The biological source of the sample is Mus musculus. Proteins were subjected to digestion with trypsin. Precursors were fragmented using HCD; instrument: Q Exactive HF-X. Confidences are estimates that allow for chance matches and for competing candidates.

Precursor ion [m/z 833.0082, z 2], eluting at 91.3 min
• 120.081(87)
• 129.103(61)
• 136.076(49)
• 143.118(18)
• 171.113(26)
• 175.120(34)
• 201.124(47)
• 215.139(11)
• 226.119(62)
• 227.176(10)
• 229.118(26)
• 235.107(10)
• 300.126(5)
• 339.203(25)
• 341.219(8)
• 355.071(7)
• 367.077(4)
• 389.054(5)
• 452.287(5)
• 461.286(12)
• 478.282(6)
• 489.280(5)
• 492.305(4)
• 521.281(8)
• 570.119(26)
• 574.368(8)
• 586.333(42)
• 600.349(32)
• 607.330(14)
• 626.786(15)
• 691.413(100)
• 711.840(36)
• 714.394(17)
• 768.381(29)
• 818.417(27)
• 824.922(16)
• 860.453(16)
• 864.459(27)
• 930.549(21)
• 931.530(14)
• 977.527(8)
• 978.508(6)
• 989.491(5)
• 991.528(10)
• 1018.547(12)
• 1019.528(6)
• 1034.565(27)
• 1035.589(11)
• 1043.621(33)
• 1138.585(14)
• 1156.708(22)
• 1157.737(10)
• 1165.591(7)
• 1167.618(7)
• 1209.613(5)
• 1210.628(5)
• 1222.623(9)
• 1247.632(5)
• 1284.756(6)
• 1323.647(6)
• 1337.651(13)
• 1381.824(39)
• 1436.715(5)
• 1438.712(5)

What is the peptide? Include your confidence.
1. GLLPQILENLLSARK (prob. 99%)

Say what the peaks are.
y1-H2O 129.103
a2 143.118
b2 171.113
int. LPQ 339.203
int. NLL 341.219
int. LLPQ 452.287
y4 461.286
y5 574.368
y12(2+) 691.413
y8 930.549
y9 1043.621
y10 1156.708
y11 1284.756
y12 1381.824
Probable second peptide in the scan: DIVDGMGITGVEGVFR/2 at m/z 832.92, with y1 175.120, b2 229.118, y4 478.282, y8 864.459, y10 1034.565, y12 1222.623, y13 1337.651, y14 1436.715